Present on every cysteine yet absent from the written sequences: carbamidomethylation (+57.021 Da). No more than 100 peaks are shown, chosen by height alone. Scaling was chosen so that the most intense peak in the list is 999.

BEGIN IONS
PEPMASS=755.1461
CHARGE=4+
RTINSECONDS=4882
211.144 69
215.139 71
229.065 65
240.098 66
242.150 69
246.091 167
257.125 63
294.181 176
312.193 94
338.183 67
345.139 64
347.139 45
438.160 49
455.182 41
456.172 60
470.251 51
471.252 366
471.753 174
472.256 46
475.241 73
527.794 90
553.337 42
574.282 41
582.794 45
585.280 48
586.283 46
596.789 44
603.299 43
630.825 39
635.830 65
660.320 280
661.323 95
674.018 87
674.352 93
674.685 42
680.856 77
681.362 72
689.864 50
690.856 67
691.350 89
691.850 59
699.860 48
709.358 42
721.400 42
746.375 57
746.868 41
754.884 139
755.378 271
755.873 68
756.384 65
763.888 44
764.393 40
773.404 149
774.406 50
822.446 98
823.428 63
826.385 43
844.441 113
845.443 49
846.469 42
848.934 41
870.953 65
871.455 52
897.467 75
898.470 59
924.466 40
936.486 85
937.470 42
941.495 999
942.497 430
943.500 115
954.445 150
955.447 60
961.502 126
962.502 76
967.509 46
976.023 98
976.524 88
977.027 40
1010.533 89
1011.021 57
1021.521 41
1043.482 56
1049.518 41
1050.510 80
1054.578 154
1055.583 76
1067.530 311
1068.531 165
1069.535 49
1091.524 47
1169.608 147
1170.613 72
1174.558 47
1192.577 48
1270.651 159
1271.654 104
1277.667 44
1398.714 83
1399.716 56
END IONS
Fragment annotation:
mz,ion
211.144,LP internal
215.139,LT internal
229.065,b2-NH3+
242.150,QL internal
246.091,b2+
257.125,QQ internal
294.181,PLT-H2O internal
312.193,PLT internal
338.183,y2+
345.139,QTD internal
347.139,b3+
471.252,y8++
471.753,y8++ 13C
472.256,y8++ 13C2
475.241,y3+
527.794,y9++
553.337,PLTLQ internal
574.282,b11-NH3++
582.794,b11++
603.299,y4+
630.825,b12-NH3++
635.830,y11++
660.320,y5+
661.323,y5+ 13C
680.856,b13-H2O++
681.362,b13-H2O++ 13C
689.864,b13++
690.856,y12-H2O++
691.350,y12-NH3++
691.850,y12-NH3++ 13C
699.860,y12++
763.888,y13++
764.393,y13++ 13C
773.404,y6+
774.406,y6+ 13C
826.385,b8+
844.441,y7+
845.443,y7+ 13C
870.953,y15++
871.455,y15++ 13C
924.466,y8-NH3+
941.495,y8+
942.497,y8+ 13C
943.500,y8+ 13C2
954.445,b9+
955.447,b9+ 13C
967.509,y17-NH3++
976.023,y17++
976.524,y17++ 13C
977.027,y17++ 13C2
1049.518,b10-H2O+
1050.510,b10-NH3+
1054.578,y9+
1055.583,y9+ 13C
1067.530,b10+
1068.531,b10+ 13C
1069.535,b10+ 13C2
1169.608,y10+
1170.613,y10+ 13C
1270.651,y11+
1271.654,y11+ 13C
1277.667,b12+
1398.714,y12+
1399.716,y12+ 13C
Putative peptide: MNTSALHAQLPLTLQQTDLPALGQHYR (prob. 0.99)
Modified residues: none
Matched intensity: 74%
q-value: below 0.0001
Protein's organism: Myxococcus xanthus

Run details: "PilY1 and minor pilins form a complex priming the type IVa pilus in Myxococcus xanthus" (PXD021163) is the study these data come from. Sample source (organism): Myxococcus xanthus DK 1622. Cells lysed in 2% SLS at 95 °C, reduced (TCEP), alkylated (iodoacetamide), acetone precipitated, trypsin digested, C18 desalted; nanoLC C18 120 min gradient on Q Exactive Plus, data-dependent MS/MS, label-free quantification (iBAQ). Digest: trypsin.